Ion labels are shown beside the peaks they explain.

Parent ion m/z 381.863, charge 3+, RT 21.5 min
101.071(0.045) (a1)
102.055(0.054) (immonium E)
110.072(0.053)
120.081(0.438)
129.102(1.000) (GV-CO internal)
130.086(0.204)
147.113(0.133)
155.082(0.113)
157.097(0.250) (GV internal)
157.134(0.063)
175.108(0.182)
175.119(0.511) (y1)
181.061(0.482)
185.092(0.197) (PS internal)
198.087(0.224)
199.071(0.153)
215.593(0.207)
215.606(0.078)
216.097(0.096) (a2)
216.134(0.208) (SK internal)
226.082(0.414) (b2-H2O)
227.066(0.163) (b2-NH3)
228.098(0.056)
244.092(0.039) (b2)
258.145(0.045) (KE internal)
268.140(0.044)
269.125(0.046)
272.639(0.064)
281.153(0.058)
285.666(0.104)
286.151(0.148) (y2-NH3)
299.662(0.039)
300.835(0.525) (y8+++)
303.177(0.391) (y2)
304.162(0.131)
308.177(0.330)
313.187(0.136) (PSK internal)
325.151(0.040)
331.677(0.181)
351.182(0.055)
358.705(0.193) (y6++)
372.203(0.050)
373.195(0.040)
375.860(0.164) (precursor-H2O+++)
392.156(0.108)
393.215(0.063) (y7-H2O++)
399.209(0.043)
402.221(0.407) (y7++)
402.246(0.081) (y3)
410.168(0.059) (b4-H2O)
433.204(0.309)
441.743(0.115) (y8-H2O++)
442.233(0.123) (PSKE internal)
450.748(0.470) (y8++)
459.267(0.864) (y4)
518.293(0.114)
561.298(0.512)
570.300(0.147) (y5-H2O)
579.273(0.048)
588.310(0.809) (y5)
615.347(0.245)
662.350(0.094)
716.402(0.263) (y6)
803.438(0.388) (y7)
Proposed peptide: QDPSKEGVQR - firm
Modified residues: none
Elemental formula: C46H78N16O18
Monoisotopic mass: 1142.5680 Da
Share of listed intensity explained: 62%
Observed mass: 1142.567 Da
Residues whose order the peaks leave open: Q1-D2

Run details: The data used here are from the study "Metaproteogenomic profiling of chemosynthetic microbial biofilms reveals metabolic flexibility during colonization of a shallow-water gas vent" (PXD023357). Sample conditions: organism: microbial mat metagenome (Epsilon- and Gammaproteobacteria); material: filamentous microbial biofilm; setting: shallow-water marine gas vent, about 3 m depth; extract: total protein, Laemmli buffer and urea, in-gel trypsin digest; method: label-free nanoLC-MS/MS, C18, Q Exactive HF, data-dependent acquisition. Peptides were generated by digestion with trypsin.